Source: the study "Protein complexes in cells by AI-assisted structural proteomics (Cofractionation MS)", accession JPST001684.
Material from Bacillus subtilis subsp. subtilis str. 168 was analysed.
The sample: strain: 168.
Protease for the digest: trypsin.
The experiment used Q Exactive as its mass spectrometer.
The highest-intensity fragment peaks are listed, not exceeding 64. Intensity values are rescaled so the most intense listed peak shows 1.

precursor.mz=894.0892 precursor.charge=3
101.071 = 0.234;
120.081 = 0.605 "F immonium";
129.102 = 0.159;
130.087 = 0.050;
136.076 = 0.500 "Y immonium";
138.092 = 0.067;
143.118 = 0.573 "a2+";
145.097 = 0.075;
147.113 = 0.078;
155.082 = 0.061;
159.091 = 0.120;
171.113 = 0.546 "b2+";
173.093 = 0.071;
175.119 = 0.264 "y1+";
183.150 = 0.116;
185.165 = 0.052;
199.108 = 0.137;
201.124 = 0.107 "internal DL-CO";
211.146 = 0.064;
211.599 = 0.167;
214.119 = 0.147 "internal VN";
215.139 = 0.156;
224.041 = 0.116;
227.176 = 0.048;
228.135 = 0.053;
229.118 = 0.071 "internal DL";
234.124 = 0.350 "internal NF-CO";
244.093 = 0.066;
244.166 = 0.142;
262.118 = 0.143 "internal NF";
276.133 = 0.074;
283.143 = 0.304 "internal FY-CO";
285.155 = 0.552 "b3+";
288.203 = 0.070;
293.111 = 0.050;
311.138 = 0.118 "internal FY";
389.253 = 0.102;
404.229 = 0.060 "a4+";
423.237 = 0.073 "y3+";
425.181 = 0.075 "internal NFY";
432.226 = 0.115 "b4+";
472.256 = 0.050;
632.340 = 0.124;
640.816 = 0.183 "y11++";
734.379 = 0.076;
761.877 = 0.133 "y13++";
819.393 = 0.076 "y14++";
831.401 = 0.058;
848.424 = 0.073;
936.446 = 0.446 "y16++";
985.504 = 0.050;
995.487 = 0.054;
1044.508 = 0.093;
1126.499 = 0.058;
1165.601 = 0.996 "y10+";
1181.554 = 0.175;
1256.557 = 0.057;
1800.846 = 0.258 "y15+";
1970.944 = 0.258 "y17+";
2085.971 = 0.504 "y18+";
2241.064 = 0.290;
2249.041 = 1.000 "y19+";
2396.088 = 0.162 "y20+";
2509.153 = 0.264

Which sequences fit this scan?
AVNFYDVAYDLEN[Deamidated]ALRGSEEFTR, 95%

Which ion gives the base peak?
The ion at m/z 2249.041 is y19+, corresponding to the last 19 residues (YDVAYDLENALRGSEEFTR), charge 1+.

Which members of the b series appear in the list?
b2, b3 and b4.